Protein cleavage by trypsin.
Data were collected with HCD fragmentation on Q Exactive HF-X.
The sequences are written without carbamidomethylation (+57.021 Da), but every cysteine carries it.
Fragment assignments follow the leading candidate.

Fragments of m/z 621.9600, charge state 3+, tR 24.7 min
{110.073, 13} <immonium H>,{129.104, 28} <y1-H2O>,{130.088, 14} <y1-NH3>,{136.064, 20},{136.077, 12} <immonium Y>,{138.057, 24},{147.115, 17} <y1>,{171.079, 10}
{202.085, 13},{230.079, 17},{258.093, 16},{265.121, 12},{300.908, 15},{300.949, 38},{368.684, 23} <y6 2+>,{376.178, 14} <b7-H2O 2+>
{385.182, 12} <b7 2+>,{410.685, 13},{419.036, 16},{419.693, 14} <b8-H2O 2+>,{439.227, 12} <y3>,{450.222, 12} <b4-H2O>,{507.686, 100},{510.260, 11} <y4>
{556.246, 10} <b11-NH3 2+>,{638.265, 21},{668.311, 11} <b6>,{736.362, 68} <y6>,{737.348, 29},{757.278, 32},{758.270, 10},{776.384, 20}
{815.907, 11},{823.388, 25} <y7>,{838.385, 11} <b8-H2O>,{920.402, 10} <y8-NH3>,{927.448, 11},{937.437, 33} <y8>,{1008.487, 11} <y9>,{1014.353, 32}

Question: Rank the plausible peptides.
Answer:
#1 HKN[Deamidated]SAETSANSPEAYEK: 90%

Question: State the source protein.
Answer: Glucose-6-phosphate 1-dehydrogenase (zwf, A0AAW8R9P3, Carnobacterium divergens), residues 407 to 423 (shared; other genes: 1).